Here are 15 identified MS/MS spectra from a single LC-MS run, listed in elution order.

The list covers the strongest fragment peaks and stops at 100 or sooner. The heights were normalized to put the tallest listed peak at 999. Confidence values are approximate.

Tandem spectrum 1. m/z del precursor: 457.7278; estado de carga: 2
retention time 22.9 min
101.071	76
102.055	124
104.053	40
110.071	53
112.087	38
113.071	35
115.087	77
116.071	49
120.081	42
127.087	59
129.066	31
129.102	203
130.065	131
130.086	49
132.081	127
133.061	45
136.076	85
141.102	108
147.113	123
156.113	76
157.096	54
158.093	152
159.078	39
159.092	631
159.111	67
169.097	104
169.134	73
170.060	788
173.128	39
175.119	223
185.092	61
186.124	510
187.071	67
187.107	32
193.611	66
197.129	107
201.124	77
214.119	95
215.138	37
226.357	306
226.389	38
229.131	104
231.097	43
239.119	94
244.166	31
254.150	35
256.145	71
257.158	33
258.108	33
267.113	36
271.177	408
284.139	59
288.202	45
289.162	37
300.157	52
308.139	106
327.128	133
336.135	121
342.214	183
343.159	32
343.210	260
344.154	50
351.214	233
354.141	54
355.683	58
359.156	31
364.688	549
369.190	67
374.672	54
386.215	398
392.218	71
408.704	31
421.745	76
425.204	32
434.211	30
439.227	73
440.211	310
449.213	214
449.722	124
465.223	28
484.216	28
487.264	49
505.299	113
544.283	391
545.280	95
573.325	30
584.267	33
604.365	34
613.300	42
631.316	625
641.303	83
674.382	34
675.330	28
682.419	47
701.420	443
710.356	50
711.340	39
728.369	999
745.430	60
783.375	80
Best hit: WPSGTPGGR [99%]
Chemical formula: C40H59N13O12
Protein match: DENN domain-containing protein 4B (DENND4B, O75064)
Identified fragments: 112.09 = imm. R-NH3, 158.09 = y1-NH3, 159.09 = imm. W, 175.12 = y1, 193.61 = y4^2, 256.15 = a2, 284.14 = b2, 289.16 = y3, 343.16 = internal-PSGT, 355.68 = y8-H2O^2, 364.69 = y8^2, 369.19 = y4-NH3, 386.22 = y4, 449.21 = parent-NH3^2, 487.26 = y5, 544.28 = y6, 613.30 = y7-H2O, 631.32 = y7, 710.36 = y8-H2O, 711.34 = y8-NH3, 728.37 = y8

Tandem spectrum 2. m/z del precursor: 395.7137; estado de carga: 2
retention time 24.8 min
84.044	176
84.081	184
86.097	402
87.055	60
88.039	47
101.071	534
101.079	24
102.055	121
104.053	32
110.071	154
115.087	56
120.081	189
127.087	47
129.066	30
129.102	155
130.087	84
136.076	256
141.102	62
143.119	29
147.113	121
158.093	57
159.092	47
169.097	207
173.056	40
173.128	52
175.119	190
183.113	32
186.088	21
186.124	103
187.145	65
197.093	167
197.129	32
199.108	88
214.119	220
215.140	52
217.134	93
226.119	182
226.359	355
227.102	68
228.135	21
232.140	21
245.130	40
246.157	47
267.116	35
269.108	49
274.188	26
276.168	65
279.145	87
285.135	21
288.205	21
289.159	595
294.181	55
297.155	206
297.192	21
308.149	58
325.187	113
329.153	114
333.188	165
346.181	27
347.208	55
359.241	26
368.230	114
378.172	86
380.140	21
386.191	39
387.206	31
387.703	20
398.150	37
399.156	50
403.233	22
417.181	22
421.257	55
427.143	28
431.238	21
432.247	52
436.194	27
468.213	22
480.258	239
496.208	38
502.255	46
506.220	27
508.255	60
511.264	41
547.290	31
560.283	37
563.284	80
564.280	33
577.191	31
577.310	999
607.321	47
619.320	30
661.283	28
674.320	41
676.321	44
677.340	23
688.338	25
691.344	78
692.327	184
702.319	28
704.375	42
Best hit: VNPFSAR [99%]
Chemical formula: C35H55N11O10
Protein match: Dual specificity testis-specific protein kinase 2 (TESK2, Q96S53)
Identified fragments: 87.06 = imm. N, 120.08 = imm. F, 158.09 = y1-NH3, 175.12 = y1, 186.12 = a2, 197.09 = b2-NH3, 214.12 = b2, 246.16 = y2, 289.16 = y5^2, 333.19 = y3, 346.18 = y6^2, 480.26 = y4, 560.28 = y5-NH3, 577.31 = y5, 674.32 = y6-NH3

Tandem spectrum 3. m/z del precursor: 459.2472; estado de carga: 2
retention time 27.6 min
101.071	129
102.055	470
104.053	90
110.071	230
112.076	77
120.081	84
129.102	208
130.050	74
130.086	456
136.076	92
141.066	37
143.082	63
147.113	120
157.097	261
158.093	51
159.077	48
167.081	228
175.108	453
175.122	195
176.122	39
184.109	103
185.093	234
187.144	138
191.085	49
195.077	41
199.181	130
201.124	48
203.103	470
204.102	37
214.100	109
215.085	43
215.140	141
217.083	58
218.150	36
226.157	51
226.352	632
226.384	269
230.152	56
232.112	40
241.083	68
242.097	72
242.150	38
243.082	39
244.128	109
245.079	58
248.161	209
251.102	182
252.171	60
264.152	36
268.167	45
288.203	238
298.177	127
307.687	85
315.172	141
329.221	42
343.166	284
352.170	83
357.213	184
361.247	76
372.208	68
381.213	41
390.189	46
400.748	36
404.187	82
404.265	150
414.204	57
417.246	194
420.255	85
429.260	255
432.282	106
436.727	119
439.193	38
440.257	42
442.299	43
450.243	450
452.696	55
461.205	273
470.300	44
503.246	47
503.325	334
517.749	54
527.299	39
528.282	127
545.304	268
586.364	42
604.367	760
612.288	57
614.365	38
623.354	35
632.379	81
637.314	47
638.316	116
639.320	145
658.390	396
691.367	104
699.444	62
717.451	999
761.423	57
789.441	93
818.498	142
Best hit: QMLQEIR [99%]
Chemical formula: C38H68N12O12S
Protein match: Serine/threonine-protein kinase LATS1 (LATS1, O95835)
Identified fragments: 101.07 = a1, 102.06 = imm. E, 104.05 = imm. M, 158.09 = y1-NH3, 175.12 = y1, 232.11 = a2, 242.10 = b2-H2O, 243.08 = b2-NH3, 264.15 = y4-H2O^2, 288.20 = y2, 417.25 = y3, 450.24 = parent-H2O^2, 527.30 = y4-H2O, 528.28 = y4-NH3, 545.30 = y4, 658.39 = y5

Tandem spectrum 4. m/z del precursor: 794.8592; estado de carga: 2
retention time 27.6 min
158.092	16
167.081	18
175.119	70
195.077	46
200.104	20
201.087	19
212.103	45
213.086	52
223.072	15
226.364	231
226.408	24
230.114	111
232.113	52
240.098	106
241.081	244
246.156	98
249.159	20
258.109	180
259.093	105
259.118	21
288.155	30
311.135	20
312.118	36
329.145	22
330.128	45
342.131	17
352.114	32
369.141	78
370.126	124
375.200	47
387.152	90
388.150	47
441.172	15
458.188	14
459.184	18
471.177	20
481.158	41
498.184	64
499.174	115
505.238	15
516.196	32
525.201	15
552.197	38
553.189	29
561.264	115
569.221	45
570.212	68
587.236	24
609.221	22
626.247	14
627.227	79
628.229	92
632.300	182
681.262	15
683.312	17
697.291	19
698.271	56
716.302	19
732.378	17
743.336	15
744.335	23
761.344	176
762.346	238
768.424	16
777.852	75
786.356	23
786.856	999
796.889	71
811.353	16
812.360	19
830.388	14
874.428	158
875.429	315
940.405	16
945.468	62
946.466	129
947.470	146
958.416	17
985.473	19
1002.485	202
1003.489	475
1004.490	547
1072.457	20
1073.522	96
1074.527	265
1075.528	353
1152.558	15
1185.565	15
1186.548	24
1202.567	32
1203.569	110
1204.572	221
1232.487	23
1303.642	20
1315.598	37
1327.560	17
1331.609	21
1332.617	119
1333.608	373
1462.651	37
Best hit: QEEEAGALEAGEEAR [99%]
Chemical formula: C63H101N19O29
Protein match: Myosin-14 (MYH14, Q7Z406)
Identified fragments: 158.09 = y1-NH3, 175.12 = y1, 200.10 = internal-AGA, 230.11 = a2, 240.10 = b2-H2O, 241.08 = b2-NH3, 246.16 = y2, 258.11 = b2, 312.12 = internal-EEA-H2O, 329.15 = internal-EAGA, 330.13 = internal-EEA, 369.14 = b3-H2O, 370.13 = b3-NH3, 375.20 = y3, 387.15 = b3, 498.18 = b4-H2O, 516.20 = b4, 561.26 = y5, 569.22 = b5-H2O, 587.24 = b5, 626.25 = b6-H2O, 627.23 = b6-NH3, 632.30 = y6, 743.34 = y7-H2O, 761.34 = y7, 811.35 = b8-NH3, 874.43 = y8, 945.47 = y9, 1002.49 = y10, 1073.52 = y11, 1202.57 = y12, 1331.61 = y13

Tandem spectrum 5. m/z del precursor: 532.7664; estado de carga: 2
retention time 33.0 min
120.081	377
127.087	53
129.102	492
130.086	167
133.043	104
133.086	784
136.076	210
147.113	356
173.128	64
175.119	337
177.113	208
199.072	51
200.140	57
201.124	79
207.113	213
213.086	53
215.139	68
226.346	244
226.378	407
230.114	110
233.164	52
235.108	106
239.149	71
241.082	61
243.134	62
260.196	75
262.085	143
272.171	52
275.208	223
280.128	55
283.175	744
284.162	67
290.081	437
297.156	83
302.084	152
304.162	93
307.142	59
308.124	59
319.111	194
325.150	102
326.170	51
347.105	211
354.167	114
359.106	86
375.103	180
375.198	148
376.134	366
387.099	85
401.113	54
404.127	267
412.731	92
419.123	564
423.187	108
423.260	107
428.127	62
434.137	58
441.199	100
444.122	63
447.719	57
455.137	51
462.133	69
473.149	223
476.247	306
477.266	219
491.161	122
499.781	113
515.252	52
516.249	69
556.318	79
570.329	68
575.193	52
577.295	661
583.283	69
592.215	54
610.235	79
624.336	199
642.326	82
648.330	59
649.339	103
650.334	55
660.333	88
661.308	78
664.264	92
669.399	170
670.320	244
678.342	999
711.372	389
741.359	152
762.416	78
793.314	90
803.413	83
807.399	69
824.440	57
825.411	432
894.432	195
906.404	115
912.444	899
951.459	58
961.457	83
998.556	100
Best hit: [-17.0265]-QELSFSDKK [99%]
Chemical formula: C47H73N11O17
Protein match: Unconventional myosin-Vc (MYO5C, Q9NQX4)
Identified fragments: 120.08 = imm. F, 129.10 = y1-H2O, 130.09 = y1-NH3, 147.11 = y1, 213.09 = a2, 241.08 = b2, 275.21 = y2, 304.16 = y5-NH3^2, 326.17 = a3, 354.17 = b3, 412.73 = y7^2, 423.19 = b4-H2O, 441.20 = b4, 477.27 = y4, 624.34 = y5, 711.37 = y6

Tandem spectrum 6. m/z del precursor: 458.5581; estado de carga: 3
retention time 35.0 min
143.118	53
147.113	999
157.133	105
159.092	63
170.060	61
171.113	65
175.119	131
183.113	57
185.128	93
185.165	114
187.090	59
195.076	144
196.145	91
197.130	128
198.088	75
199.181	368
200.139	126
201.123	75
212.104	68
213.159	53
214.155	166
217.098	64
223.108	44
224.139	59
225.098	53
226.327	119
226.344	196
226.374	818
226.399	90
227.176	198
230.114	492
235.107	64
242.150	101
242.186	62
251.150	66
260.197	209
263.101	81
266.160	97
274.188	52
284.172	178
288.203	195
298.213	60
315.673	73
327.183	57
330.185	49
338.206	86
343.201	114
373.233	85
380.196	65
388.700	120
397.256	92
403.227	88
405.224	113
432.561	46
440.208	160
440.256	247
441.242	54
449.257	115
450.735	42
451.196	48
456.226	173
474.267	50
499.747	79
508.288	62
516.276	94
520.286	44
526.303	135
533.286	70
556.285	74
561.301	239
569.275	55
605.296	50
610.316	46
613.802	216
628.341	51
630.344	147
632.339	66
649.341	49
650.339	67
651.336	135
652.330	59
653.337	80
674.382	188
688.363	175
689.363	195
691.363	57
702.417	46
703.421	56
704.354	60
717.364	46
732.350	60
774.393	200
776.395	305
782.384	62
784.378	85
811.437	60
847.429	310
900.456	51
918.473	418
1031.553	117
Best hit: FDLSHGSPQMVR [90%]
Chemical formula: C59H92N18O18S
Protein match: Kinase suppressor of Ras 1 (KSR1, Q8IVT5)
Identified fragments: 175.12 = y1, 235.11 = a2, 263.10 = b2, 274.19 = y2, 315.67 = y5^2, 405.22 = y3, 456.23 = y8^2, 499.75 = y9^2, 533.29 = y4, 556.29 = y10^2, 605.30 = y11-NH3^2, 613.80 = y11^2, 630.34 = y5, 717.36 = y6, 774.39 = y7
Apparently also in the isolation window: TQILAASYELHK [z=3] - 147.11 = y1, 230.11 = b2, 284.17 = y2, 397.26 = y3, 689.36 = y5, 776.40 = y6, 847.43 = y7, 918.47 = y8, 1031.55 = y9

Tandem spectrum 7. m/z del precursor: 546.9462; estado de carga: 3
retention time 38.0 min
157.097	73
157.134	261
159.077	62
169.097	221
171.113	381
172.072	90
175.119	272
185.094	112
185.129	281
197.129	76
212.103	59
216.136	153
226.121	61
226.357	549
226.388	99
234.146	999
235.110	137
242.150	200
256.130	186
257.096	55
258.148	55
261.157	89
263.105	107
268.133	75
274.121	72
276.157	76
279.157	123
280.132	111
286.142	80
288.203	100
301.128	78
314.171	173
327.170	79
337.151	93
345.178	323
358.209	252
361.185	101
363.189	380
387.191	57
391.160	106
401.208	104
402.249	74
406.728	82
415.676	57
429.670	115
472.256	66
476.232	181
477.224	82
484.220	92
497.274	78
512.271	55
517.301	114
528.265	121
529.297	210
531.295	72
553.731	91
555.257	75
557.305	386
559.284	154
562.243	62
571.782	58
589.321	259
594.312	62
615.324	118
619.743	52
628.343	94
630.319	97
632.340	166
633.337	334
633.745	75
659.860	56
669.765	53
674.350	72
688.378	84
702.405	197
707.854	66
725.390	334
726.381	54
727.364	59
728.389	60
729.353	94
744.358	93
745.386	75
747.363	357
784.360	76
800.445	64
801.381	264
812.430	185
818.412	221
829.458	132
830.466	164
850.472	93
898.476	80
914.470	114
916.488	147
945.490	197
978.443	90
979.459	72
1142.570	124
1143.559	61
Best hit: GIAPASPMLGNASNPNK [90%]
Chemical formula: C69H115N21O23S
Protein match: MAP/microtubule affinity-regulating kinase 3 (MARK3, P27448)
Identified fragments: 171.11 = b2, 242.15 = b3, 261.16 = y2, 358.21 = y3, 472.26 = y4, 497.27 = b6, 559.28 = y5, 571.78 = y11^2, 630.32 = y6, 744.36 = y7, 784.36 = y8-NH3, 801.38 = y8, 914.47 = y9, 1142.57 = y11

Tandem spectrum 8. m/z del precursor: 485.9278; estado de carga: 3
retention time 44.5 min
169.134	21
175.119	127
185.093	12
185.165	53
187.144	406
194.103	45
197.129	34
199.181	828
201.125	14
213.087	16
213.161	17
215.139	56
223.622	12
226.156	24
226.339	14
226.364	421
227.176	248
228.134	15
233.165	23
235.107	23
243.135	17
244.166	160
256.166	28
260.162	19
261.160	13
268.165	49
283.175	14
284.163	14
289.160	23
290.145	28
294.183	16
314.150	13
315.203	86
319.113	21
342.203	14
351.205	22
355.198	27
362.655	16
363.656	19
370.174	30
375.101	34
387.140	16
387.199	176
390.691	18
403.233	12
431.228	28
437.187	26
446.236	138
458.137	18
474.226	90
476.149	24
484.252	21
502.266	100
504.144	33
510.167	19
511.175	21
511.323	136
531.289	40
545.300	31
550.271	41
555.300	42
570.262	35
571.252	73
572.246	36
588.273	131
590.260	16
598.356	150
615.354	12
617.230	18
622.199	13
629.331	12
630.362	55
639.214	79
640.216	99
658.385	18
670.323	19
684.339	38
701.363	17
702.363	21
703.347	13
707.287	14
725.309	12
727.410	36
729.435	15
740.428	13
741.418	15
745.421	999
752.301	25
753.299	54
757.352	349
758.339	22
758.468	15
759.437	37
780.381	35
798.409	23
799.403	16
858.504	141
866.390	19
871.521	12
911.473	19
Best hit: HQGNLFTLVPSSR [90%]
Chemical formula: C64H102N20O19
Protein match: Mitogen-activated protein kinase kinase kinase 3 (MAP3K3, Q99759)
Identified fragments: 175.12 = y1, 223.62 = y4^2, 390.69 = b7-H2O^2, 437.19 = b4, 446.24 = y4, 545.30 = y5, 550.27 = b5, 658.39 = y6, 741.42 = y7-H2O, 759.44 = y7, 780.38 = b7-H2O, 911.47 = b8

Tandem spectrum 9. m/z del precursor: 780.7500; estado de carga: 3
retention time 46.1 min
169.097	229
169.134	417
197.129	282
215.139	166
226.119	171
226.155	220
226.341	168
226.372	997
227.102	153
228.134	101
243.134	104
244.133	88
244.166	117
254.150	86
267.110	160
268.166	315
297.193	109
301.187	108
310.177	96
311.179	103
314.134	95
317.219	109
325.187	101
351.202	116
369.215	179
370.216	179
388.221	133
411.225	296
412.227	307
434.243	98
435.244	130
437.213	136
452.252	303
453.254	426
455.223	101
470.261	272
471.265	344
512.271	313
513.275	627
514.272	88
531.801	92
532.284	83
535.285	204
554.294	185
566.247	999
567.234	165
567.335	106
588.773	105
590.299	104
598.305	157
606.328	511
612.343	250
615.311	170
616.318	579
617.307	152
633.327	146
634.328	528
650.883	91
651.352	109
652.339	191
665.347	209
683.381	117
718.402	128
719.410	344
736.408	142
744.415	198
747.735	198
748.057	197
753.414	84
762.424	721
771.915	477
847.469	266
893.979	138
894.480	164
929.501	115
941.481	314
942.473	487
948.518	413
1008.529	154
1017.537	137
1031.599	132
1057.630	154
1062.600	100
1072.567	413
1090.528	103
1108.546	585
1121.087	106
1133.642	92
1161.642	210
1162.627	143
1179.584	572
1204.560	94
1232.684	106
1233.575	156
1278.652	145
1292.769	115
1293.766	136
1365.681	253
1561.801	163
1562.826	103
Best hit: VPGAGTAPKPVSVAC[+57.0215]TQLAFSGPK [99%]
Chemical formula: C104H170N28O31S
Protein match: Caskin-2 (CASKIN2, Q8WXE0)
Identified fragments: 169.13 = a2, 197.13 = b2, 226.12 = internal-PGA, 226.16 = a3, 244.17 = y2, 254.15 = b3, 297.19 = a4, 301.19 = y3, 325.19 = b4, 351.20 = y7-H2O^2, 388.22 = y4, 455.22 = internal-PGAGTA, 531.80 = b12^2, 535.29 = y5, 554.29 = b7, 590.30 = y11^2, 606.33 = y6, 633.33 = b8-H2O, 651.35 = b8, 719.41 = y7, 762.42 = b9-NH3, 847.47 = y8, 893.98 = y17^2, 894.48 = b19-H2O^2, 929.50 = y18^2, 948.52 = y9, 1008.53 = y20^2, 1062.60 = b12, 1072.57 = y22^2, 1090.53 = y10-H2O, 1108.55 = y10, 1121.09 = y23^2, 1179.58 = y11, 1232.68 = b14, 1278.65 = y12, 1365.68 = y13, 1561.80 = y15

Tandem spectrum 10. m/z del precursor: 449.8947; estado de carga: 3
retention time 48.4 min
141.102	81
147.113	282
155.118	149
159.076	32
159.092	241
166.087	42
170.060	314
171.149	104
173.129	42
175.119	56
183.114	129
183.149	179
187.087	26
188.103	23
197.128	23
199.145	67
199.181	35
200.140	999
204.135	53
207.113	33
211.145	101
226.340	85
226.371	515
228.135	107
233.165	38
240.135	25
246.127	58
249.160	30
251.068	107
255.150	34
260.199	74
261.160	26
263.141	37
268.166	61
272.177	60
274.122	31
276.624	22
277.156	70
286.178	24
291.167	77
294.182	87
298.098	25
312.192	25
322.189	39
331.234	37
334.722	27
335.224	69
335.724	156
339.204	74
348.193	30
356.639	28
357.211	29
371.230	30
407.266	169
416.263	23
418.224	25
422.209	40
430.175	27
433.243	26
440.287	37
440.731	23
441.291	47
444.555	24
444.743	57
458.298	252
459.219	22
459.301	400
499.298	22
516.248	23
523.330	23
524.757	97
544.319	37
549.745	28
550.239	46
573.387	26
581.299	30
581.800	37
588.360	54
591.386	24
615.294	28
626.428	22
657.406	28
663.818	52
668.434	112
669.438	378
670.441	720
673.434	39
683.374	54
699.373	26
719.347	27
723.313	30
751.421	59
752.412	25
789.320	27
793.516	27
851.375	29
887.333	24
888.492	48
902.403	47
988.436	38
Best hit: WIC[+57.0215]HC[+57.0215]FLALK [90%]
Chemical formula: C63H94N16O13S2
Protein match: Numb-like protein (NUMBL, Q9Y6R0)
Identified fragments: 147.11 = y1, 159.09 = imm. W, 260.20 = y2, 272.18 = a2, 331.23 = y3, 444.74 = y7^2, 516.25 = y8-NH3^2, 524.76 = y8^2, 581.30 = y9^2, 581.80 = y9^2 isotope, 591.39 = y5, 751.42 = y6

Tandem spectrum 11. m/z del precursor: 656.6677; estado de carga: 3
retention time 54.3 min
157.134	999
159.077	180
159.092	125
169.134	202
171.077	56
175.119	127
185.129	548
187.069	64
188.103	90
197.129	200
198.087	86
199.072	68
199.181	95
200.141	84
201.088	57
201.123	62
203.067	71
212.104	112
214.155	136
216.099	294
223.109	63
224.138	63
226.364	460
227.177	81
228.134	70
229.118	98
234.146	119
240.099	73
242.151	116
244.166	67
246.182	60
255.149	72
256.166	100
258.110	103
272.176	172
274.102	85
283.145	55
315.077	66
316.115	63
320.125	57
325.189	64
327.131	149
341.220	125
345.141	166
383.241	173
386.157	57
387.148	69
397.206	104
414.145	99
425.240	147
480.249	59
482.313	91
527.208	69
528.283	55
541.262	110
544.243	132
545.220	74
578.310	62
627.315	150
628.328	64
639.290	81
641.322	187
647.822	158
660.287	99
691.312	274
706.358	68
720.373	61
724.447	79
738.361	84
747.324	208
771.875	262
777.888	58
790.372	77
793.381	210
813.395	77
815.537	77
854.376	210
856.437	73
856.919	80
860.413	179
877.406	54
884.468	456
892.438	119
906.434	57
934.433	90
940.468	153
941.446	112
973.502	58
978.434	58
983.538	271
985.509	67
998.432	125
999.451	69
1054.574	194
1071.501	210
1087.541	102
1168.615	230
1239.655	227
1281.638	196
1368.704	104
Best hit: ALASADAEANAVC[+57.0215]EIVHVK [99%]
Chemical formula: C83H138N24O29S
Protein match: Rho guanine nucleotide exchange factor TIAM1 (TIAM1, Q13009)
Identified fragments: 157.13 = a2, 185.13 = b2, 246.18 = y2, 256.17 = b3, 258.11 = internal-ADA, 274.10 = internal-SAD, 316.12 = internal-DAE, 325.19 = b4-H2O, 383.24 = y3, 482.31 = y4, 720.37 = y13^2, 777.89 = y14^2, 856.92 = y16^2, 884.47 = y7, 892.44 = y17^2, 940.47 = y18-NH3^2, 983.54 = y8, 1054.57 = y9, 1168.62 = y10, 1239.66 = y11, 1368.70 = y12
Apparently also in the isolation window: NTEPVLDSDGSYFM[+15.9949]YSK [z=3] - 216.10 = b2, 234.15 = y2, 345.14 = b3, 397.21 = y3, 541.26 = b5, 544.24 = y4, 691.31 = y5, 854.38 = y6, 998.43 = y8

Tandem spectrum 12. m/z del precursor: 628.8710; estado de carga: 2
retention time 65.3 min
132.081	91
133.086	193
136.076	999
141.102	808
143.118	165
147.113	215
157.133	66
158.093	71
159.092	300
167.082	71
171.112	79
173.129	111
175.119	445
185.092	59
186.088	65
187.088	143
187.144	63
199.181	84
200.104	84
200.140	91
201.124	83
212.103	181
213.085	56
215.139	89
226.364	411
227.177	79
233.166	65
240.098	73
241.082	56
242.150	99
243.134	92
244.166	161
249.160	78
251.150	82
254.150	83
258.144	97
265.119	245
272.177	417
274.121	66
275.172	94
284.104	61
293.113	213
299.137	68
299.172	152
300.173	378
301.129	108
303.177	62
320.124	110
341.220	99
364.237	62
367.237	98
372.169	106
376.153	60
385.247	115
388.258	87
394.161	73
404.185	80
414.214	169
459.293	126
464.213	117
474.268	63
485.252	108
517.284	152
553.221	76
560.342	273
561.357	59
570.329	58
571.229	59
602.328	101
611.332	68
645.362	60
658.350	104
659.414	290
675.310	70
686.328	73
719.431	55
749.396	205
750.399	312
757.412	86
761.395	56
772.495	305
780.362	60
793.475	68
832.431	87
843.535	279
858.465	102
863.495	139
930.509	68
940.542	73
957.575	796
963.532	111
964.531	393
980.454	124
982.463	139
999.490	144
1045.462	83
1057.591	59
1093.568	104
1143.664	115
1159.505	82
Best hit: IWNALVTALQK [99%]
Chemical formula: C59H97N15O15
Protein match: HEAT repeat-containing protein 6 (HEATR6, Q6AI08)
Identified fragments: 147.11 = y1, 159.09 = imm. W, 258.14 = y2-NH3, 272.18 = a2, 275.17 = y2, 299.17 = internal-NAL, 300.17 = b2, 372.17 = internal-WNA, 385.25 = internal-ALVT, 388.26 = y3, 414.21 = b3, 459.29 = y4, 485.25 = b4, 560.34 = y5, 659.41 = y6, 772.50 = y7, 843.54 = y8, 940.54 = y9-NH3, 957.58 = y9, 1143.66 = y10
Apparently also in the isolation window: YETLFQALDR [z=2] - 175.12 = y1, 293.11 = b2, 394.16 = b3, 474.27 = y4, 602.33 = y5, 749.40 = y6, 963.53 = y8

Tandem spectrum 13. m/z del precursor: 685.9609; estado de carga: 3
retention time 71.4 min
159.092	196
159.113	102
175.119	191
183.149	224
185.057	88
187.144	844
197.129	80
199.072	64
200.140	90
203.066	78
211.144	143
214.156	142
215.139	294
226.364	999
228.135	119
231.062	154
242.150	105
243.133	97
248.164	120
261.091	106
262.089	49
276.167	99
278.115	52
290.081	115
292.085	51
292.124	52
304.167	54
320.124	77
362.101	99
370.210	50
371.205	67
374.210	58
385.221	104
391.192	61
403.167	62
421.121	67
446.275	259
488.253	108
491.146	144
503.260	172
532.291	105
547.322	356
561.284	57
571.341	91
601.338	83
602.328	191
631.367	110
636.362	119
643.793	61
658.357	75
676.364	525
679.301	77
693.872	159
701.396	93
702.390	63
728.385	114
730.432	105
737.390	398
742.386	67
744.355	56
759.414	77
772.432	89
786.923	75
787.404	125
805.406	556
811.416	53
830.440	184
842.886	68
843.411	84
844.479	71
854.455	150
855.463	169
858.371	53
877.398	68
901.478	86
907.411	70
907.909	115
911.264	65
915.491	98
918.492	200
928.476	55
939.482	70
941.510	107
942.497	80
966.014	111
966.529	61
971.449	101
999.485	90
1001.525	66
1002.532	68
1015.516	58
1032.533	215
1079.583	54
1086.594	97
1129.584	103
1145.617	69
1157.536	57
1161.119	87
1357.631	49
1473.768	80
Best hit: DDMEMC[+57.0215]ELNLEETGLTR [99%]
Chemical formula: C81H134N22O34S3
Protein match: Unconventional myosin-VI (MYO6, Q9UM54)
Identified fragments: 175.12 = y1, 203.07 = a2, 231.06 = b2, 276.17 = y2, 362.10 = b3, 403.17 = internal-C[+57.0215]EL, 421.12 = internal-EMC[+57.0215], 446.28 = y4, 491.15 = b4, 547.32 = y5, 658.36 = y6-H2O, 676.36 = y6, 787.40 = y7-H2O, 805.41 = y7, 911.26 = b7, 918.49 = y8, 1015.52 = y9-NH3, 1032.53 = y9, 1145.62 = y10

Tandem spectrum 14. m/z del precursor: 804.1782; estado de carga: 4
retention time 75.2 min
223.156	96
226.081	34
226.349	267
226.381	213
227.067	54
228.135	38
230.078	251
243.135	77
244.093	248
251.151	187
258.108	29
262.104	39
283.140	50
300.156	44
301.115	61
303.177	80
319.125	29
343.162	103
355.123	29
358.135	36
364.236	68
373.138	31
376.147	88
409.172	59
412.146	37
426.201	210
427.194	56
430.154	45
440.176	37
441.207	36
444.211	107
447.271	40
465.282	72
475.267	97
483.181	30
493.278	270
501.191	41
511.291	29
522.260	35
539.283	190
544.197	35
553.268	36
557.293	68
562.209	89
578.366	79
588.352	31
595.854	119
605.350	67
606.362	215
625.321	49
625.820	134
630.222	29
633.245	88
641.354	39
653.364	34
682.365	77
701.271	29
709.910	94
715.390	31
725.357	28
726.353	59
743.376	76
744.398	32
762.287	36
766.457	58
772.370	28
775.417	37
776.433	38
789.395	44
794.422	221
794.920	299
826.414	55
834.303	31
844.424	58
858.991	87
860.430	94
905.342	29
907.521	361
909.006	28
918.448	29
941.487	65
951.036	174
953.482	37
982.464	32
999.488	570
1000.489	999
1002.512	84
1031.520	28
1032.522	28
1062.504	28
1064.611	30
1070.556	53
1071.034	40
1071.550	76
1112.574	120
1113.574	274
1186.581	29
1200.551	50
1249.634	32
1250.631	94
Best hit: IGELEVGQMENISPGQIIDEPIRPVNIPR [90%]
Chemical formula: C140H233N39O45S
Protein match: Unconventional myosin-Va (MYO5A, Q9Y4I1)
Identified fragments: 300.16 = b3, 595.85 = y10^2, 605.35 = y16^3, 641.35 = b6, 653.36 = y11^2, 709.91 = y12^2, 766.46 = y13^2, 858.99 = y15^2, 907.52 = y16^2, 951.04 = y17^2, 1064.61 = y19^2, 1200.55 = b11

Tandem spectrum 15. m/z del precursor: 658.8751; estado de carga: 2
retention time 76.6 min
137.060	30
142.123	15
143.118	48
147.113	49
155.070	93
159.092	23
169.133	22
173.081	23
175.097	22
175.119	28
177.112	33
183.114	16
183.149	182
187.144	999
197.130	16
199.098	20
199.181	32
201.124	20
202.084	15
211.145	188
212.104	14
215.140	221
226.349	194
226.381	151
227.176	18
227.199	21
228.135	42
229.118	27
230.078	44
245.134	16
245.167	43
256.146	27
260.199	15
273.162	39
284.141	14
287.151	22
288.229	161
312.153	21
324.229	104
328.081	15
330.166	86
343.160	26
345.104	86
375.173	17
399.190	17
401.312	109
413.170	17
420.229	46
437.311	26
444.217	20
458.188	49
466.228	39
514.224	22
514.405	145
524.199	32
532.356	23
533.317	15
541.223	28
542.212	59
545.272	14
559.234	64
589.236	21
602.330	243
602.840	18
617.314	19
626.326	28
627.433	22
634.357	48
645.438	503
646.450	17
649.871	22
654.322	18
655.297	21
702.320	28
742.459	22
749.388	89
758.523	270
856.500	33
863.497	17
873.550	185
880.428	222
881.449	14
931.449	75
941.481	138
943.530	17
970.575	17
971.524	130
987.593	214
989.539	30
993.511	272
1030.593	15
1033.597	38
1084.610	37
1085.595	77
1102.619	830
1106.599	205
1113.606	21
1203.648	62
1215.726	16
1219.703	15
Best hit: LPLLMDTLC[+57.0215]LK [90%]
Chemical formula: C59H105N13O16S2
Protein match: Rho guanine nucleotide exchange factor 16 (ARHGEF16, Q5VV41)
Identified fragments: 147.11 = y1, 183.15 = a2, 211.15 = b2, 260.20 = y2, 312.15 = internal-DTL-H2O, 324.23 = b3, 330.17 = internal-DTL, 375.17 = internal-TLC[+57.0215], 420.23 = y3, 437.31 = b4, 533.32 = y4, 602.33 = y10^2, 634.36 = y5, 649.87 = parent-H2O^2, 749.39 = y6, 880.43 = y7, 993.51 = y8, 1106.60 = y9, 1203.65 = y10

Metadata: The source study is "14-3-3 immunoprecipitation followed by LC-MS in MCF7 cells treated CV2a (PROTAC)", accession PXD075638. Sample species: Homo sapiens. Conditions of this sample: strain: MCF7; material: cells; extract: pan-14-3-3 immunoprecipitation. Peptides were generated by digestion with trypsin. Instrument and fragmentation method: Orbitrap Exploris 480, HCD.